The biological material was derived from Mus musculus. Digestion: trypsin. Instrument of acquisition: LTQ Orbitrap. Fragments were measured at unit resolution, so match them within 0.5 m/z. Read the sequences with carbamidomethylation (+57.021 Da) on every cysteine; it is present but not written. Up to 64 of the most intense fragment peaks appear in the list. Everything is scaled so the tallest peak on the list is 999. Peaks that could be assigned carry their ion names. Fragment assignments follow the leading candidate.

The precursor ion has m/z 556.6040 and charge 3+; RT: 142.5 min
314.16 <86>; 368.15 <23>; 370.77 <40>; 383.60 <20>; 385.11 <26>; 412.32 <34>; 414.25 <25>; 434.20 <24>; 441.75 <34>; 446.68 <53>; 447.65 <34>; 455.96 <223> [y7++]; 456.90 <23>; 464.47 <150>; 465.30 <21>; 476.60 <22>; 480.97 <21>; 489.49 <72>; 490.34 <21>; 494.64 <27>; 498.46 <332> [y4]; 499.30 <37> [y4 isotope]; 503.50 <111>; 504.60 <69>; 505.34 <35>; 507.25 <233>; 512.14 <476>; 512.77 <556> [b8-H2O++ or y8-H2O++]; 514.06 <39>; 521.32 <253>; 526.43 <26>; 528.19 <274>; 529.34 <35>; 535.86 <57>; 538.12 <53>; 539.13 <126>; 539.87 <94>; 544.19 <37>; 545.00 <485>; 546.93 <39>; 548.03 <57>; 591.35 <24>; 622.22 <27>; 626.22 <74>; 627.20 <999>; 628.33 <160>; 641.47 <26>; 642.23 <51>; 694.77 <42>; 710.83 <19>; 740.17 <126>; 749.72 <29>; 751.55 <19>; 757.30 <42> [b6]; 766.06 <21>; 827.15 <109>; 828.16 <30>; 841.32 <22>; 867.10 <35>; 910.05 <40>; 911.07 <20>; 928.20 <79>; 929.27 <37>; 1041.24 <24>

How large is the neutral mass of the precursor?
A neutral mass of 1666.790 Da follows from (m/z − 1.00728) × 3.

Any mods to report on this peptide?
Yes, oxidation on M3.

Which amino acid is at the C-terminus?
The residue is lysine (K).

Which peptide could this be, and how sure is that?
1. TYM[Oxidation]DVMREQHLTK (85%)

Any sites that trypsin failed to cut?
n = 1; after R7.

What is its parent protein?
Splicing factor 3B subunit 1 (Sf3b1, Q99NB9), residues 151 to 163.

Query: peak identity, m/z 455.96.
The ion observed at m/z 455.96 is y7++. It represents the last 7 residues (REQHLTK), charge 2+.

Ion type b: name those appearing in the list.
b6.